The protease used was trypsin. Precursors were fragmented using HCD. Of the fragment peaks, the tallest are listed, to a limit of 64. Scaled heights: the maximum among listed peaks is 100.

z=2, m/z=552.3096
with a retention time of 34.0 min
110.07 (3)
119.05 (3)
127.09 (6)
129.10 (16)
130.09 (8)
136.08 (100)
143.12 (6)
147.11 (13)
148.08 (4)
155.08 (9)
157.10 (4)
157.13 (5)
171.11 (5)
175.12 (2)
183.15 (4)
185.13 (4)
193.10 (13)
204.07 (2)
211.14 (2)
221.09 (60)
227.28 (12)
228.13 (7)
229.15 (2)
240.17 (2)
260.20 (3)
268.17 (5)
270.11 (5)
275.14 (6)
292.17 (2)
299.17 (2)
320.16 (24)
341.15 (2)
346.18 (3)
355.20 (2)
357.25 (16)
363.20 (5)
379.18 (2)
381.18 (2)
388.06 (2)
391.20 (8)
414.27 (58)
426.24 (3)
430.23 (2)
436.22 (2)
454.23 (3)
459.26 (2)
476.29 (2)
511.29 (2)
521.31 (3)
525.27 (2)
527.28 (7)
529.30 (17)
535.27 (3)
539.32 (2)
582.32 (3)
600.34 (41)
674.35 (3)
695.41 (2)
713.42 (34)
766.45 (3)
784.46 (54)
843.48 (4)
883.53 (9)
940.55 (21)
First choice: YGVAIADGPLK - secure, 99%
Monoisotopic mass: 1102.6023 Da
Precursor mass error: +2.2 ppm
Measured neutral mass: 1102.605 Da
Peptide ends: one end was not made by the enzyme
Peak annotations:
110.07 (3) unknown
119.05 (3) unknown
127.09 (6) internal-GP-CO
129.10 (16) y1-H2O
130.09 (8) y1-NH3
136.08 (100) immonium Y
143.12 (6) internal-VA-CO
147.11 (13) y1
148.08 (4) unknown
155.08 (9) internal-GP
157.10 (4) internal-GV
157.13 (5) internal-AI-CO
171.11 (5) internal-VA
175.12 (2) unknown
183.15 (4) internal-PL-CO
185.13 (4) internal-AI
193.10 (13) a2
204.07 (2) unknown
211.14 (2) internal-PL
221.09 (60) b2
227.28 (12) unknown
228.13 (7) internal-GVA
229.15 (2) unknown
240.17 (2) unknown
260.20 (3) y2
268.17 (5) internal-GPL
270.11 (5) internal-DGP
275.14 (6) unknown
292.17 (2) a3
299.17 (2) unknown
320.16 (24) b3
341.15 (2) internal-ADGP
346.18 (3) unknown
355.20 (2) unknown
357.25 (16) y3
363.20 (5) a4
379.18 (2) unknown
381.18 (2) unknown
388.06 (2) unknown
391.20 (8) b4
414.27 (58) y4
426.24 (3) unknown
430.23 (2) unknown
436.22 (2) unknown
454.23 (3) unknown
459.26 (2) unknown
476.29 (2) unknown
511.29 (2) y5-H2O
521.31 (3) unknown
525.27 (2) unknown
527.28 (7) unknown
529.30 (17) y5
535.27 (3) unknown
539.32 (2) unknown
582.32 (3) y6-H2O
600.34 (41) y6
674.35 (3) unknown
695.41 (2) y7-H2O
713.42 (34) y7
766.45 (3) y8-H2O
784.46 (54) y8
843.48 (4) unknown
883.53 (9) y9
940.55 (21) y10